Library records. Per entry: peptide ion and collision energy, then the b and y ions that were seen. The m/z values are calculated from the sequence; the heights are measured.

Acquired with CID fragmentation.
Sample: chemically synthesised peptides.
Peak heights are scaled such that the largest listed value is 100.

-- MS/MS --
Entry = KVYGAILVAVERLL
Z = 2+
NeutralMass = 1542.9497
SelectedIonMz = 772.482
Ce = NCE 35
|M/Z|rel_int|label|
|:---|:---|:---|
|228.171|2|b_2|
|245.186|1|y_2|
|373.234|5|b_7++|
|391.234|6|b_3|
|400.255|1|y_7++|
|401.287|14|y_3|
|448.255|2|b_4|
|458.287|1|b_9++|
|513.340|1|y_9++|
|519.293|16|b_5|
|530.330|23|y_4|
|572.342|4|b_11++|
|577.369|1|y_11++|
|629.398|35|y_5|
|632.377|36|b_6|
|650.393|72|b_12++|
|700.435|87|y_6|
|706.935|100|b_13++|
|708.435|4|y_13++|
|745.461|40|b_7|
|799.504|75|y_7|
|844.529|43|b_8|
|912.588|91|y_8|
|915.566|23|b_9|
|1014.635|15|b_10|
|1025.672|49|y_9|
|1096.709|15|y_10|
|1143.677|10|b_11|
|1153.730|35|y_11|
|1299.778|3|b_12|
|1316.794|71|y_12|
|1412.862|1|b_13|
|1415.862|21|y_13|

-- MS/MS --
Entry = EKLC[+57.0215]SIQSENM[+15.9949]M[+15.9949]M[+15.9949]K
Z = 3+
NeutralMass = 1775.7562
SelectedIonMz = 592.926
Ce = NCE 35
|M/Z|rel_int|label|
|:---|:---|:---|
|186.118|1|b_3++|
|258.145|3|b_2|
|266.133|1|b_4++|
|294.148|4|y_2|
|309.649|1|b_5++|
|351.635|19|y_5++|
|366.191|10|b_6++|
|371.229|4|b_3|
|416.156|13|y_6++|
|430.221|28|b_7++|
|441.184|17|y_3|
|459.672|47|y_7++|
|473.737|15|b_8++|
|523.701|100|y_8++|
|531.260|21|b_4|
|538.258|34|b_9++|
|588.219|3|y_4|
|618.292|6|b_5|
|623.759|36|y_10++|
|668.797|7|b_11++|
|702.262|90|y_5|
|731.376|30|b_6|
|742.315|4|b_12++|
|760.317|22|y_12++|
|815.833|24|b_13++|
|824.364|4|y_13++|
|831.305|17|y_6|
|859.434|19|b_7|
|918.337|63|y_7|
|946.466|3|b_8|
|1046.395|8|y_8|
|1075.509|4|b_9|

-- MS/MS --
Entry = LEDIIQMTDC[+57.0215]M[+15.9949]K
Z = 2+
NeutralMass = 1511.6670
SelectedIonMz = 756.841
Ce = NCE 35
|M/Z|rel_int|label|
|:---|:---|:---|
|243.134|7|b_2|
|294.148|3|y_2|
|358.161|34|b_3|
|401.151|1|y_6++|
|454.179|19|y_3|
|465.180|1|y_7++|
|471.245|38|b_4|
|521.722|5|y_8++|
|569.206|50|y_4|
|578.264|1|y_9++|
|584.329|42|b_5|
|635.777|10|y_10++|
|670.253|67|y_5|
|700.299|7|y_11++|
|712.388|34|b_6|
|801.294|78|y_6|
|843.428|30|b_7|
|929.353|100|y_7|
|944.476|21|b_8|
|1042.437|81|y_8|
|1059.503|17|b_9|
|1155.521|12|y_9|
|1219.533|4|b_10|
|1270.548|24|y_10|
|1366.569|8|b_11|
|1399.590|1|y_11|

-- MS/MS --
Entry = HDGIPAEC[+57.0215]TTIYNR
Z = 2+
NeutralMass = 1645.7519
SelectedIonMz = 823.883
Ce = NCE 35
|M/Z|rel_int|label|
|:---|:---|:---|
|253.093|5|b_2|
|289.162|1|y_2|
|310.115|5|b_3|
|423.199|26|b_4|
|440.685|1|b_8++|
|452.225|3|y_3|
|464.221|1|y_7++|
|491.208|1|b_9++|
|520.251|1|b_5|
|528.743|1|y_8++|
|564.261|1|y_9++|
|565.309|1|y_4|
|591.289|1|b_6|
|598.274|1|b_11++|
|612.788|5|y_10++|
|666.357|1|y_5|
|669.330|1|y_11++|
|679.806|1|b_12++|
|720.331|2|b_7|
|755.354|1|y_13++|
|767.405|2|y_6|
|880.362|1|b_8|
|927.435|5|y_7|
|981.409|1|b_9|
|1056.478|3|y_8|
|1082.457|1|b_10|
|1127.515|2|y_9|
|1195.541|3|b_11|
|1224.568|100|y_10|
|1337.652|1|y_11|
|1358.604|1|b_12|
|1394.673|11|y_12|
|1472.647|1|b_13|
|1509.700|3|y_13|

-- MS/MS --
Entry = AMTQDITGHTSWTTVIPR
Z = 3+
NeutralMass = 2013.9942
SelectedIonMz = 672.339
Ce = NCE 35
|M/Z|rel_int|label|
|:---|:---|:---|
|203.085|4|b_2|
|242.666|1|y_4++|
|272.172|19|y_2|
|304.133|4|b_3|
|343.713|7|y_6++|
|385.256|60|y_3|
|432.191|2|b_4|
|436.753|10|y_7++|
|478.219|2|b_9++|
|480.269|1|y_8++|
|484.324|72|y_4|
|528.743|2|b_10++|
|530.793|9|y_9++|
|547.218|7|b_5|
|585.372|76|y_5|
|599.322|100|y_10++|
|627.833|43|y_11++|
|665.298|4|b_12++|
|678.357|6|y_12++|
|686.420|58|y_6|
|715.822|36|b_13++|
|734.899|24|y_13++|
|761.350|7|b_7|
|766.346|33|b_14++|
|792.412|43|y_14++|
|815.880|51|b_15++|
|818.371|4|b_8|
|856.442|28|y_15++|
|872.422|63|b_16++|
|872.499|63|y_7|
|920.949|1|b_17++|
|955.430|2|b_9|
|959.531|15|y_8|
|972.486|4|y_17++|
|1056.478|1|b_10|
|1060.579|7|y_9|
|1143.510|13|b_11|
|1197.637|1|y_10|
|1329.589|4|b_12|
|1430.637|3|b_13|

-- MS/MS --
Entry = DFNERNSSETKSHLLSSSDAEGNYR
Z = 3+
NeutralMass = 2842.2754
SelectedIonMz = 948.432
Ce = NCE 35
|M/Z|rel_int|label|
|:---|:---|:---|
|338.182|7|y_2|
|355.167|1|y_6++|
|377.146|1|b_3|
|432.186|1|b_7++|
|452.225|2|y_3|
|456.196|1|y_8++|
|506.188|1|b_4|
|509.247|22|y_4|
|540.223|1|b_9++|
|543.228|1|y_10++|
|590.747|1|b_10++|
|638.289|6|y_5|
|654.794|2|b_11++|
|656.312|1|y_12++|
|662.289|5|b_5|
|698.310|6|b_12++|
|709.326|58|y_6|
|724.842|15|y_13++|
|766.840|30|b_13++|
|768.358|14|y_14++|
|776.332|6|b_6|
|823.382|70|b_14++|
|824.353|32|y_7|
|832.405|8|y_15++|
|863.364|8|b_7|
|879.924|83|b_15++|
|882.929|28|y_16++|
|911.385|31|y_8|
|923.440|32|b_16++|
|950.396|2|b_8|
|966.956|11|b_17++|
|998.417|41|y_9|
|1010.472|10|b_18++|
|1034.483|2|y_19++|
|1067.985|33|b_19++|
|1079.439|29|b_9|
|1085.449|94|y_10|
|1091.504|4|y_20++|
|1103.504|7|b_20++|
|1168.025|24|b_21++|
|1180.487|23|b_10|
|1196.536|3|b_22++|
|1198.533|100|y_11|
|1253.557|6|b_23++|
|1308.582|22|b_11|
|1311.618|36|y_12|
|1335.089|7|b_24++|
|1364.631|1|y_24++|
|1395.614|5|b_12|
|1448.676|6|y_13|
|1532.672|1|b_13|
|1535.708|6|y_14|
|1645.756|1|b_14|
|1758.841|1|b_15|
|1764.851|1|y_16|
|1845.873|1|b_16|

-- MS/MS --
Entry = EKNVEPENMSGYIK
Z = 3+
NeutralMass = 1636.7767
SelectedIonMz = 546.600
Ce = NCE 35
|M/Z|rel_int|label|
|:---|:---|:---|
|212.134|1|y_3++|
|236.132|1|b_4++|
|258.145|1|b_2|
|260.197|4|y_2|
|284.160|2|y_5++|
|300.653|2|b_5++|
|349.681|4|y_6++|
|372.188|1|b_3|
|406.702|21|y_7++|
|413.701|7|b_7++|
|423.260|2|y_3|
|470.722|3|b_8++|
|471.223|7|y_8++|
|471.256|7|b_4|
|480.282|19|y_4|
|519.750|100|y_9++|
|536.242|19|b_9++|
|567.314|51|y_5|
|579.758|5|b_10++|
|584.271|21|y_10++|
|600.299|21|b_5|
|608.269|1|b_11++|
|633.805|2|y_11++|
|689.801|1|b_12++|
|690.827|5|y_12++|
|697.352|2|b_6|
|698.354|19|y_6|
|746.343|6|b_13++|
|754.874|2|y_13++|
|812.397|28|y_7|
|826.394|4|b_7|
|940.437|2|b_8|
|941.440|2|y_8|
|1038.492|6|y_9|
|1071.478|1|b_9|
|1167.535|1|y_10|
|1215.531|1|b_11|

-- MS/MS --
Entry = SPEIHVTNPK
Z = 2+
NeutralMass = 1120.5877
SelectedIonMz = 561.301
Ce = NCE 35
|M/Z|rel_int|label|
|:---|:---|:---|
|185.092|7|b_2|
|244.166|21|y_2|
|282.642|1|b_5++|
|314.135|33|b_3|
|332.177|1|b_6++|
|348.195|13|y_6++|
|358.208|13|y_3|
|404.737|14|y_7++|
|427.219|15|b_4|
|439.722|1|b_8++|
|459.256|33|y_4|
|469.259|24|y_8++|
|488.248|1|b_9++|
|517.785|37|y_9++|
|558.325|1|y_5|
|564.278|1|b_5|
|663.346|20|b_6|
|695.383|100|y_6|
|764.394|9|b_7|
|808.468|36|y_7|
|878.437|19|b_8|
|937.510|15|y_8|
|975.489|1|b_9|
|1034.563|1|y_9|

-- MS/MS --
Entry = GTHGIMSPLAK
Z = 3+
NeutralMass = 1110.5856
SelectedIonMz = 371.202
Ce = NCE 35
|M/Z|rel_int|label|
|:---|:---|:---|
|147.113|6|y_1|
|159.076|3|b_2|
|166.121|1|y_3++|
|177.082|1|b_4++|
|214.647|56|y_4++|
|218.150|5|y_2|
|233.624|4|b_5++|
|258.163|38|y_5++|
|296.135|6|b_3|
|299.144|28|b_6++|
|323.683|27|y_6++|
|331.234|18|y_3|
|342.660|31|b_7++|
|353.157|27|b_4|
|380.225|1|y_7++|
|391.187|6|b_8++|
|408.736|1|y_8++|
|428.287|100|y_4|
|447.729|6|b_9++|
|466.241|18|b_5|
|477.265|2|y_9++|
|483.247|9|b_10++|
|515.319|74|y_5|
|527.789|1|y_10++|
|597.281|17|b_6|
|646.359|12|y_6|
|684.313|18|b_7|
|781.366|1|b_8|
|816.465|1|y_8|
|894.450|1|b_9|

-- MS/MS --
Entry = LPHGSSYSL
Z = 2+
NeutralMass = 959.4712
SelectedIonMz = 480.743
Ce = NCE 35
|M/Z|rel_int|label|
|:---|:---|:---|
|203.116|1|b_4++|
|211.144|3|b_2|
|219.134|60|y_2|
|290.148|1|b_6++|
|348.203|8|b_3|
|371.680|2|b_7++|
|375.674|1|y_7++|
|382.197|5|y_3|
|405.224|3|b_4|
|415.196|55|b_8++|
|424.201|8|y_8++|
|469.229|2|y_4|
|492.257|5|b_5|
|556.261|1|y_5|
|579.289|9|b_6|
|613.283|5|y_6|
|742.352|94|b_7|
|750.342|3|y_7|
|829.384|100|b_8|
|847.394|9|y_8|

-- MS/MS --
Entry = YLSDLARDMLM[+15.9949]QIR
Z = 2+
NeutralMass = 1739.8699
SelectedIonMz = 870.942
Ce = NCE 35
|M/Z|rel_int|label|
|:---|:---|:---|
|277.155|1|b_2|
|288.203|1|y_2|
|364.187|1|b_3|
|410.222|1|b_7++|
|416.262|5|y_3|
|467.735|1|b_8++|
|479.214|5|b_4|
|533.255|1|b_9++|
|539.778|2|y_8++|
|563.297|5|y_4|
|575.297|2|y_9++|
|592.298|4|b_5|
|631.839|100|y_10++|
|663.315|5|b_11++|
|663.335|5|b_6|
|676.381|4|y_5|
|689.352|8|y_11++|
|727.344|5|b_12++|
|732.869|7|y_12++|
|783.886|5|b_13++|
|789.411|6|y_13++|
|807.422|43|y_6|
|819.436|10|b_7|
|922.448|12|y_7|
|934.463|70|b_8|
|1065.503|5|b_9|
|1078.550|3|y_8|
|1149.587|2|y_9|
|1178.587|15|b_10|
|1262.671|5|y_10|
|1325.623|6|b_11|
|1377.698|1|y_11|
|1453.681|7|b_12|
|1566.766|14|b_13|
|1577.814|2|y_13|

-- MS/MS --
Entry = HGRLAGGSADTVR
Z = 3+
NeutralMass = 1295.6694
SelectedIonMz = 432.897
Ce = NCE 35
|M/Z|rel_int|label|
|:---|:---|:---|
|175.119|22|y_1|
|176.098|3|b_3++|
|188.121|1|y_3++|
|195.088|3|b_2|
|232.640|3|b_4++|
|268.159|4|b_5++|
|274.187|5|y_2|
|281.153|2|y_5++|
|296.669|5|b_6++|
|325.180|11|b_7++|
|351.189|4|b_3|
|353.180|5|y_7++|
|368.696|15|b_8++|
|375.235|42|y_3|
|381.691|4|y_8++|
|404.215|17|b_9++|
|417.209|23|y_9++|
|461.728|58|b_10++|
|464.273|4|b_4|
|473.751|2|y_10++|
|490.262|28|y_4|
|512.252|24|b_11++|
|535.310|9|b_5|
|551.802|8|y_11++|
|561.299|22|y_5|
|561.786|22|b_12++|
|580.313|100|y_12++|
|592.331|7|b_6|
|648.331|4|y_6|
|649.353|6|b_7|
|705.353|3|y_7|
|736.385|2|b_8|
|762.374|5|y_8|
|807.422|1|b_9|
|833.411|1|y_9|
|922.449|1|b_10|
|946.495|1|y_10|
|1023.497|1|b_11|